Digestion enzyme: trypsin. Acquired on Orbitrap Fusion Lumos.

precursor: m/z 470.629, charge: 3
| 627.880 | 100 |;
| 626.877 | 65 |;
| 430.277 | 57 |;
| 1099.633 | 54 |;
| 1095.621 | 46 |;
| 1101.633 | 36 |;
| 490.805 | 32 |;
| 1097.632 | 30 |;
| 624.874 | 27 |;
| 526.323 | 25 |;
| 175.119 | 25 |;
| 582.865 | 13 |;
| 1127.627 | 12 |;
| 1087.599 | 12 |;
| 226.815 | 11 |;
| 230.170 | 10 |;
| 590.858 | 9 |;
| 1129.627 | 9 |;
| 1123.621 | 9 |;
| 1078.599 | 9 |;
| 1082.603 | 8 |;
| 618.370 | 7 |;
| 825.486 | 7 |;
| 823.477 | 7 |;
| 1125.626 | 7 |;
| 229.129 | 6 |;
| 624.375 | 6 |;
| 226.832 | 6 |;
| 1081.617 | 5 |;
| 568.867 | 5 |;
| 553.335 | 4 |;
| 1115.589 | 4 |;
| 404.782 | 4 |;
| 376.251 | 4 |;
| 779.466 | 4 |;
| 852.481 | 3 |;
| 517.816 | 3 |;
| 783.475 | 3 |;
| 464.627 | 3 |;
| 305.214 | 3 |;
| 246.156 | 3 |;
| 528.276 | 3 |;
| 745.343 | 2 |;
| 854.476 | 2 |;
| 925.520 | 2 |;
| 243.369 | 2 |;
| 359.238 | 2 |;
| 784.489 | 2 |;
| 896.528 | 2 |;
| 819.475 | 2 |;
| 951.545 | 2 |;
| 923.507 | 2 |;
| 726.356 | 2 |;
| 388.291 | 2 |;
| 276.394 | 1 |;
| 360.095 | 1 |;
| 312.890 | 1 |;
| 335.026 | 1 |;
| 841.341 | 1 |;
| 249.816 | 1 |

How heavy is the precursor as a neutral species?
1408.865 Da, found by subtracting 1.00728 from the m/z and multiplying the difference by 3.

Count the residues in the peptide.
It has 8 residues.

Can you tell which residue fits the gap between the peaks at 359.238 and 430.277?
The separation is 71.039, consistent with alanine (A) at residue mass 71.037.

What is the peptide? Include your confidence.
#1 [TMTpro]-AK[TMTpro]GDALAR	almost certain, 99%

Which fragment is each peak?
175.119 y1
246.156 y2
359.238 y3
430.277 y4
517.816 y7 2+
376.251 b1
404.782 b2 2+
490.805 b4 2+
526.323 b5 2+
582.865 b6 2+
229.129 y2-NH3
528.276 y5-NH3
464.627 parent-H2O 3+
305.214 tag ion

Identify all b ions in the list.
b1, b2, b4, b5 and b6.